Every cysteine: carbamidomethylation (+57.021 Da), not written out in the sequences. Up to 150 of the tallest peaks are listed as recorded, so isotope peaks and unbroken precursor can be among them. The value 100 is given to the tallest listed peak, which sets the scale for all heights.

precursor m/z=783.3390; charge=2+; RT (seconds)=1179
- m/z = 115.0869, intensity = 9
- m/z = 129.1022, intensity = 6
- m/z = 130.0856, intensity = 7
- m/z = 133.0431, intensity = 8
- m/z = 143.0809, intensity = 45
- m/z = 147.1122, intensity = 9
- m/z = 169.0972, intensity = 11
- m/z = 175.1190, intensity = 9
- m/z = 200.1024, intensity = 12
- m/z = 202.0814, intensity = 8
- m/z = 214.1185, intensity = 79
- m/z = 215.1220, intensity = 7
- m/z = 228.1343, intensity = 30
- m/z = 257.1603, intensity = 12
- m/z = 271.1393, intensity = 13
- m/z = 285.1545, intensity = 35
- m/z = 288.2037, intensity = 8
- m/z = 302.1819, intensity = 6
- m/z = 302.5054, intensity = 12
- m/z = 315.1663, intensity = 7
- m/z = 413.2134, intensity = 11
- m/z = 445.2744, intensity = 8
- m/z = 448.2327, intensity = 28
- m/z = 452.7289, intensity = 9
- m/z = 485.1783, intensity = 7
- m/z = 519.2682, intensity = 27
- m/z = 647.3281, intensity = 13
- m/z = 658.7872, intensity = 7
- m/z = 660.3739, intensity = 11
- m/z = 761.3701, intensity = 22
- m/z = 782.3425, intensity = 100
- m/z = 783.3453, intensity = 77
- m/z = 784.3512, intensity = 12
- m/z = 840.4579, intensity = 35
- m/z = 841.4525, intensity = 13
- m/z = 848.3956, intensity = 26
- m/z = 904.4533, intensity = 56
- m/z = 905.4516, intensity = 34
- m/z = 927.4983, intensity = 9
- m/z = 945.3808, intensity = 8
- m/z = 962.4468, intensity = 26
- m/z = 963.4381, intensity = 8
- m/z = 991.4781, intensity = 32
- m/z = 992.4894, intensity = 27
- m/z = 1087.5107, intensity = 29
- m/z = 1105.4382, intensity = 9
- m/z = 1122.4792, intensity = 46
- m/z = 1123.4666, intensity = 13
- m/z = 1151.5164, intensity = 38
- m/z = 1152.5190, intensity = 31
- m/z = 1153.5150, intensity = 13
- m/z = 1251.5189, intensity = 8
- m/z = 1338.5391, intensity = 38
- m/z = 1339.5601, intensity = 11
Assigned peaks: 175.1190 y1, 288.2037 y2, 448.2327 y3, 519.2682 y4, 647.3281 y5, 761.3701 y6, 848.3956 y7, 962.4468 y8, 1122.4792 y9, 1251.5189 y10, 1338.5391 y11, 228.1343 b2, 315.1663 b3, 783.3453 precursor++, 133.0431 C(cam) immonium
Peptide call: INSECNSNQACIR (0.90)
Modified residues: only the fixed ones
Theoretical neutral mass: 1564.6722 Da
Intensity explained: 32%
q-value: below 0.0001
Source protein: Dumpy (A0A7M7QVF9)
Taxon: Nasonia vitripennis
Neutral mass: 1564.663 Da

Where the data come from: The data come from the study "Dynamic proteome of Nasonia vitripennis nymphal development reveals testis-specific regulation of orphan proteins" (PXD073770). Derived from Nasonia vitripennis. The digesting enzyme was trypsin. These spectra were measured on Q Exactive HF.